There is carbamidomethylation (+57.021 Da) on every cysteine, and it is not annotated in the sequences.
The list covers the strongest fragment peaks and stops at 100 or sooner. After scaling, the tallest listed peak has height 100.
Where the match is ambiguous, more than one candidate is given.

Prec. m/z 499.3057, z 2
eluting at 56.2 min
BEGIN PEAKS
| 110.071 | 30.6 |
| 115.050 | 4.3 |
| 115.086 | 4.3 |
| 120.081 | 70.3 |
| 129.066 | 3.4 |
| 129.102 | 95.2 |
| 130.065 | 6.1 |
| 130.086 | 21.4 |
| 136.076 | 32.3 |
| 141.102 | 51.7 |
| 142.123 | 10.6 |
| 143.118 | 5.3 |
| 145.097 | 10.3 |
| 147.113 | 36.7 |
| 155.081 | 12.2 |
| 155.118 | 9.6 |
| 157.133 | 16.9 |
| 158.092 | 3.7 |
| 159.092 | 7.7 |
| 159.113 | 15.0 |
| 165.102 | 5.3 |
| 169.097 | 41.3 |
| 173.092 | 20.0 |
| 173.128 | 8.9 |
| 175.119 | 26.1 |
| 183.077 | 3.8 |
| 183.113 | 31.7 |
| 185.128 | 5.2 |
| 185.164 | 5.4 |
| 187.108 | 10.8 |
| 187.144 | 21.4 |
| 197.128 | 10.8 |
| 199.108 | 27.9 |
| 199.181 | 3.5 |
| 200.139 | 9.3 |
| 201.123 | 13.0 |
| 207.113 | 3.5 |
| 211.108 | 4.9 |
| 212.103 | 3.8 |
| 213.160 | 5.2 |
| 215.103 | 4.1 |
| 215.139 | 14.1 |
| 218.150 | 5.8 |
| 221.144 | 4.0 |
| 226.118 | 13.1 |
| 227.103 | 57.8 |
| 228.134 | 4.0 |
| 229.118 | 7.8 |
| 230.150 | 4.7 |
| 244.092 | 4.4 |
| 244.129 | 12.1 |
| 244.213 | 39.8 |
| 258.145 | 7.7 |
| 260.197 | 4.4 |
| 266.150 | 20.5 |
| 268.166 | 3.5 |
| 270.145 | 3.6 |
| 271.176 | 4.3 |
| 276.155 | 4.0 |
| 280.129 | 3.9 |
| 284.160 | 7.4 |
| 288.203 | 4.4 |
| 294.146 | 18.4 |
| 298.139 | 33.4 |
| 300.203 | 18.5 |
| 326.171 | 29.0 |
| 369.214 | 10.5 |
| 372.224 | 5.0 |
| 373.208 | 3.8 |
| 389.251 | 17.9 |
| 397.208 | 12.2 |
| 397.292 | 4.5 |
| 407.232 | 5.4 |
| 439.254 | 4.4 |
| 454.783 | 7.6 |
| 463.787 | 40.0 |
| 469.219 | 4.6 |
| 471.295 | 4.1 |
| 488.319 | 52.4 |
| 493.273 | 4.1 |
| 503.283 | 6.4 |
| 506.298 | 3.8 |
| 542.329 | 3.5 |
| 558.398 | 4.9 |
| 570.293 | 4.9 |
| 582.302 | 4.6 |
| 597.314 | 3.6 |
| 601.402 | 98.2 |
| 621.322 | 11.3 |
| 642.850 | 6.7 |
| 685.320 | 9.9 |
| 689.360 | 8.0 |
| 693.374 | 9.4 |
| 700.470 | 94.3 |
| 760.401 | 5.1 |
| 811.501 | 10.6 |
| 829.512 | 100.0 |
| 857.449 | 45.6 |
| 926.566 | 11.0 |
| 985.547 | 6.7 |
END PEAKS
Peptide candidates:
#1 APEVIVTLR, very high
PTMs: none
Calculated monoisotopic mass: 996.5968 Da
Precursor mass error: +0.1 ppm
Bond coverage: 8 of 8
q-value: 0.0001
Taxon: Entamoeba histolytica
Observed mass: 996.597 Da
Ions assigned: 829.512 (y_7); 601.402 (y_5); 700.470 (y_6); 488.319 (y_4); 141.102 (a_2); 169.097 (b_2); 463.787 (y_8^2); 298.139 (b_3); 326.171 (internal-PEV); 175.119 (y_1); 389.251 (y_3); 397.208 (b_4); 926.566 (y_8); 811.501 (y_7-18); 369.214 (a_4); 454.783 (y_8-18^2); 372.224 (y_3-17); 288.203 (y_2); 439.254 (internal-PEVI); 271.176 (y_2-17); 471.295 (y_4-17); 280.129 (b_3-18); 158.092 (y_1-17); 270.145 (a_3)
Apparently also in the isolation window: ITALDKPAWNLEK [z=3] - 147.113 (y_1); 215.139 (b_2); 276.155 (y_2); 503.283 (y_4); 689.360 (y_5); 760.401 (y_6); 857.449 (y_7); 985.547 (y_8)

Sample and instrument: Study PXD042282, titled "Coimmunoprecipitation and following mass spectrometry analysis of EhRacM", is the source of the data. Sample species: Entamoeba histolytica HM-1:IMSS. Recorded for this sample: strain: HM-1:IMSS; material: trophozoites; genotype: empty vector (pEhEx-HA mock); treatment: DSP crosslinking; medium: BIS medium; extract: anti-HA co-immunoprecipitation eluate. Digestion protease: trypsin. The instrument in this experiment was Orbitrap Fusion Lumos.